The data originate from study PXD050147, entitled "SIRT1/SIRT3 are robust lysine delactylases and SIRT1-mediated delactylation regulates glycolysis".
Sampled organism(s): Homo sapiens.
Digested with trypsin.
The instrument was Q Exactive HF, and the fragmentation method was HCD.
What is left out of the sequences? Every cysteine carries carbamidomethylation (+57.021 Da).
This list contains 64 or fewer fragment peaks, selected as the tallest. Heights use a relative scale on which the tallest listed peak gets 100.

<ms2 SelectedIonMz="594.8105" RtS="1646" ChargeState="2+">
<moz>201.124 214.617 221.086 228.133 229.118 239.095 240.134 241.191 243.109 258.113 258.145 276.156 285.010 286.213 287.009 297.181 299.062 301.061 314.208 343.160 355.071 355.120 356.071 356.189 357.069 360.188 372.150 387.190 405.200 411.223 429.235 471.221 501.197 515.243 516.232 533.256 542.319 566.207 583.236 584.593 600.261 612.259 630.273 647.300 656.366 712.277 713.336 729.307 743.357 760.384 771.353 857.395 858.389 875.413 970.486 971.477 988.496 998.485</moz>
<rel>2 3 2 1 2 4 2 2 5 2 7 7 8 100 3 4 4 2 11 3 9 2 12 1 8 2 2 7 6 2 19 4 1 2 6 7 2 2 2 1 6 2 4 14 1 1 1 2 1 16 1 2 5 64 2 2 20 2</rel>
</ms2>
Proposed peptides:
  K(+72.02)LDLNQEEK - 90%
Calculated mass: 1187.6034 Da | Precursor mass error: +2.6 ppm | Bond coverage: 7 of 8 | Protein match: DNA repair protein XRCC1 (XRCC1, P18887) | Position in protein: 247-255 | Organism: Homo sapiens
Fragment assignments: 201.124 (internal LD-CO); 228.133 (internal LN); 229.118 (internal LD); 243.109 (internal NQ); 258.145 (y2-H2O); 276.156 (y2); 286.213 (a2); 297.181 (b2-NH3); 314.208 (b2); 343.160 (internal DLN); 372.150 (internal NQE); 387.190 (y3-H2O); 405.200 (y3); 411.223 (b3-H2O); 429.235 (b3); 471.221 (internal DLNQ); 501.197 (internal NQEE); 515.243 (y4-H2O); 516.232 (y4-NH3); 533.256 (y4); 542.319 (b4); 630.273 (y5-NH3); 647.300 (y5); 656.366 (b5); 743.357 (y6-NH3); 760.384 (y6); 857.395 (y7-H2O); 858.389 (y7-NH3); 875.413 (y7); 970.486 (y8-H2O); 971.477 (y8-NH3); 988.496 (y8)